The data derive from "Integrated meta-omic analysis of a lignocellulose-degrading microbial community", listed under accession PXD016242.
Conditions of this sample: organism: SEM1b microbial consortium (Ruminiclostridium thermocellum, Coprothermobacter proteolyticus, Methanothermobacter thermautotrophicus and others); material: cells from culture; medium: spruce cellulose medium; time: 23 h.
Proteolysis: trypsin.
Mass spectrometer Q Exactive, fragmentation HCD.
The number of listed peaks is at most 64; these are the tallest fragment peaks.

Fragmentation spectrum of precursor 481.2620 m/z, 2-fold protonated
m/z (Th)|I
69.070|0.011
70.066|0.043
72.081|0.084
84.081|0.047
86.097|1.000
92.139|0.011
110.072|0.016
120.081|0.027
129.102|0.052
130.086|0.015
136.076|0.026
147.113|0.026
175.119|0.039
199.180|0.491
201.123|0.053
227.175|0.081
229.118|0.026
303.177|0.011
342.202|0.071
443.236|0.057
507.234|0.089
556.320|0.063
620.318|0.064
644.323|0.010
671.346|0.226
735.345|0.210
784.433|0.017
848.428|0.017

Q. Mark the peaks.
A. 175.119 is y1 +R | 303.177 is y2 +Q | 507.234 is y4 +GM[+15.9949] | 620.318 is y5 +I | 735.345 is y6 +D | 848.428 is y7 +I | 227.175 is b2 +LI | 342.202 is b3 +D | 443.236 is y4-CH4SO | 556.320 is y5-CH4SO | 671.346 is y6-CH4SO | 784.433 is y7-CH4SO | 199.180 is a2 | 201.123 is internal-ID-CO | 229.118 is internal-ID | 86.097 is L/I immonium

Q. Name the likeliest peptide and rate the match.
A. LIDIGM[+15.9949]QR
Probability: 99%